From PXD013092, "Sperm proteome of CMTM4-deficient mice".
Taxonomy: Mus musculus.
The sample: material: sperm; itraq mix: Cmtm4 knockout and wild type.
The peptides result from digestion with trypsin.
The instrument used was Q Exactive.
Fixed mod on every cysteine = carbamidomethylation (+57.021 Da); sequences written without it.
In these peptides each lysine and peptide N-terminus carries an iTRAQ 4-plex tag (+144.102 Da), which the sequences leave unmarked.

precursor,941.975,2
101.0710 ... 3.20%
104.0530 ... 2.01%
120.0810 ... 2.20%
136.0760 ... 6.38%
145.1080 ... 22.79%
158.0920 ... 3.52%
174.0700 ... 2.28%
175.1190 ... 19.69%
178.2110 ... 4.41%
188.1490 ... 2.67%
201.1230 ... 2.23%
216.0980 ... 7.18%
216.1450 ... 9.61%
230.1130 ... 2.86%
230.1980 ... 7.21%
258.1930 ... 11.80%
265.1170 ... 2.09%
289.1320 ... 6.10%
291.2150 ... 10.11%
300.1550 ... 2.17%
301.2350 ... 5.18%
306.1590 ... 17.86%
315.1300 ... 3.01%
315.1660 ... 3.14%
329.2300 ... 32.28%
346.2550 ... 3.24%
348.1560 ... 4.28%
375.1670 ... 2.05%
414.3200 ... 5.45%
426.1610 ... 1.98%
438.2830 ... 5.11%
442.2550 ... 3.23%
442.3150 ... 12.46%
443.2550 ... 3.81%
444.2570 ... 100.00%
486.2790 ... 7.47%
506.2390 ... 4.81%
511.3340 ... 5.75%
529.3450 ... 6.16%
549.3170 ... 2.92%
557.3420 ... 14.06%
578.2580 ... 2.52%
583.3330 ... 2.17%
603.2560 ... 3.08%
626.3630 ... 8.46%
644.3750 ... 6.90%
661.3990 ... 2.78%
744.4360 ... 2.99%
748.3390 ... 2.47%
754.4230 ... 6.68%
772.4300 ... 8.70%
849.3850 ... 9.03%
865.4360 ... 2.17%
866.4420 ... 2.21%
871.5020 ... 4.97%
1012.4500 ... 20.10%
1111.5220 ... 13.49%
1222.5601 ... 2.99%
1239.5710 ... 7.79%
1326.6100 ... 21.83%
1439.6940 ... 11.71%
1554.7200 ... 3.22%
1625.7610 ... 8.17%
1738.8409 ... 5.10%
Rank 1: IADISQVYTQNAEMR
Estimated probability: 99%
Molecular formula: C77[13C]3H131N22[15N]O27S; Calculated monoisotopic mass: 1881.9376 Da; Share of listed intensity explained: 80%; Cleavages seen: 12 of 14; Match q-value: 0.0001; Observed mass: 1881.935 Da
Peaks accounted for:
- immonium Q, 101.0710
- immonium M, 104.0530
- immonium Y, 136.0760
- whole tag, 145.1080
- y1-NH3, 158.0920
- y1, 175.1190
- internal IS, 201.1230
- internal SQ, 216.0980
- internal TQ, 230.1130
- a1, 230.1980
- b1, 258.1930
- internal YT, 265.1170
- y2-NH3, 289.1320
- internal ADI, 300.1550
- a2, 301.2350
- y2, 306.1590
- internal NAE, 315.1300
- internal SQV, 315.1660
- b2, 329.2300
- b3, 444.2570
- y4, 506.2390
- a4, 529.3450
- b4, 557.3420
- y5-NH3, 603.2560
- b5-H2O, 626.3630
- b5, 644.3750
- a6, 744.4360
- y6, 748.3390
- b6-H2O, 754.4230
- b6, 772.4300
- y7, 849.3850
- b7, 871.5020
- y8, 1012.4500
- y9, 1111.5220
- y10-NH3, 1222.5601
- y10, 1239.5710
- y11, 1326.6100
- y12, 1439.6940
- y13, 1554.7200
- y14, 1625.7610